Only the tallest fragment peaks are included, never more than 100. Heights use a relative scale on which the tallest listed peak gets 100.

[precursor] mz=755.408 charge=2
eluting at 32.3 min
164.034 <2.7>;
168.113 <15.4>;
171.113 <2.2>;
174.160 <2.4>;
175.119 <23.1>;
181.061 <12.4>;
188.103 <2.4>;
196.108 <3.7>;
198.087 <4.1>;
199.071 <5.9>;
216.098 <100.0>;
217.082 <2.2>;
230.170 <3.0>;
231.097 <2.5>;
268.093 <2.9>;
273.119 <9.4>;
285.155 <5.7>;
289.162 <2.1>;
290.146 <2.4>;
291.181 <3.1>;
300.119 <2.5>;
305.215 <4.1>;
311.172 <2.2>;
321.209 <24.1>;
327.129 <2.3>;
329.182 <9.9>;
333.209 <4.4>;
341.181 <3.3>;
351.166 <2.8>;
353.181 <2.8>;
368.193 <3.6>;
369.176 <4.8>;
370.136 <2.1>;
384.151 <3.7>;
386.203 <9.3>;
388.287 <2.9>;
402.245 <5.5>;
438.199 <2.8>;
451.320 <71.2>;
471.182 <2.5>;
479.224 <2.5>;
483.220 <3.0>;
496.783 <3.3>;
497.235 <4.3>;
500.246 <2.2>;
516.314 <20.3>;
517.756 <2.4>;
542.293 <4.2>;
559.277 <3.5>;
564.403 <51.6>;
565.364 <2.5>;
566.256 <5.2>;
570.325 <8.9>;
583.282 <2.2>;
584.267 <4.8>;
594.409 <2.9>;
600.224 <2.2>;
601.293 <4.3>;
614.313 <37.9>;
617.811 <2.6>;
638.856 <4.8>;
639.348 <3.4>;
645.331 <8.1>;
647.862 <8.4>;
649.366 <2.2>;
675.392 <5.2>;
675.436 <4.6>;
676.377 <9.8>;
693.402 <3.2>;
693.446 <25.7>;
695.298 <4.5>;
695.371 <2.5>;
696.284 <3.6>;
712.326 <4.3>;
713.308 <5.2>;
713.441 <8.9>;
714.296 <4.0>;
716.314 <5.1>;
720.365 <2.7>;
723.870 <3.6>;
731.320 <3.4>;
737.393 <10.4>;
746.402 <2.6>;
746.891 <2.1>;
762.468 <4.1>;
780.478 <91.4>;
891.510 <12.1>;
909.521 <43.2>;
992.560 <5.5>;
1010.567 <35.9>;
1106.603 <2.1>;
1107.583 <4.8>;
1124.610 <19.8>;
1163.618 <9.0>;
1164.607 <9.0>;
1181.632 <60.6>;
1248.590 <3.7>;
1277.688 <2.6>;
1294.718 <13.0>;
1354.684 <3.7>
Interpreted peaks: 216.098 is b2, 780.478 is y4, 451.320 is y1, 1181.632 is y8, 564.403 is y2, 909.521 is y5, 1010.567 is y6, 693.446 is y3, 1124.610 is y7, 1294.718 is y9, 891.510 is y5-H2O, 329.182 is b3, 273.119 is int(GNT), 386.203 is b4, 1163.618 is y8-H2O, 1164.607 is y8-NH3, 647.862 is y9++, 199.071 is b2-NH3, 285.155 is int(IGN), 992.560 is y6-H2O, 713.308 is b7-NH3, 1107.583 is y7-NH3, 638.856 is y9-H2O++, 369.176 is b4-NH3, 584.267 is b6-NH3, 675.436 is y3-H2O, 712.326 is b7-H2O, 601.293 is b6, 762.468 is y4-H2O, 305.215 is tag ion, 198.087 is b2-H2O, 368.193 is b4-H2O, 639.348 is y9-NH3++, 496.783 is y6-H2O++, 483.220 is b5-NH3, 746.402 is parent-H2O++, 1277.688 is y9-NH3, 231.097 is int(TE), 188.103 is a2, 217.082 is int(ES), 583.282 is b6-H2O, 171.113 is int(IG), 311.172 is b3-H2O, 500.246 is b5, 746.891 is parent-NH3++, 1106.603 is y7-H2O
Top candidate: SQIGNTESELK(+304.21), high, 99%
Chemical formula: C57[13C]7H109N15[15N]2O24
Calculated mass: 1508.8007 Da
Intensity explained: 68%
Bonds covered: 9 of 10
Organism: Mus musculus
Precursor neutral mass: 1508.801 Da

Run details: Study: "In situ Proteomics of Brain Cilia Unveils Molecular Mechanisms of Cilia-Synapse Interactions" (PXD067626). Source organism: Mus musculus. The sample: extract: streptavidin-enriched biotinylated proteins; fraction: fraction 1. Digested with trypsin. The fragments were produced by HCD.